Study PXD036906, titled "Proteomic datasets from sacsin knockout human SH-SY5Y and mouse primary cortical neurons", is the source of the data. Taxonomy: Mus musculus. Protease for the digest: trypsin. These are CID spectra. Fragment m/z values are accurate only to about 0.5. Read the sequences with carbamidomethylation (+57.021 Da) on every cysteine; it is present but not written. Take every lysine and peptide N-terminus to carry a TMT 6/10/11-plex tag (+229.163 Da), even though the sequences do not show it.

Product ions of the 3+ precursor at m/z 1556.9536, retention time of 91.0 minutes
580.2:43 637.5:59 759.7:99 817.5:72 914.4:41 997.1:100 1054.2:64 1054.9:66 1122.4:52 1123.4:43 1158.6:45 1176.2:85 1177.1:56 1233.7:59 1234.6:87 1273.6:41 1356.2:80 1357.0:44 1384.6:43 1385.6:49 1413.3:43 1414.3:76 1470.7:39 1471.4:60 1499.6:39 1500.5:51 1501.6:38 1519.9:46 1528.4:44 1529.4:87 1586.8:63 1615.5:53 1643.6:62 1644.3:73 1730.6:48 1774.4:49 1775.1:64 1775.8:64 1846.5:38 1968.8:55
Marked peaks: y7 1122.4; y9 1384.6; y10 1499.6; b6 1158.6; b7 1273.6; b7++ 637.5; b9++ 759.7; b14++ 1054.2; b16++ 1176.2; b17++ 1233.7; b20++ 1413.3; b21++ 1470.7; b22++ 1528.4; b24++ 1643.6; b26++ 1774.4; y7 M+1 1123.4
Proposed sequence: VKLDEDDEDDDEDDEDDEDDDDDDFDEEETEEK (very likely)
Formula: C178[13C]12H277N38[15N]3O95 | Monoisotopic mass: 4667.8418 Da | Precursor mass error: -0.6 ppm | Bonds covered: 12 of 32 | Protein's organism: Mus musculus | Neutral mass: 4667.839 Da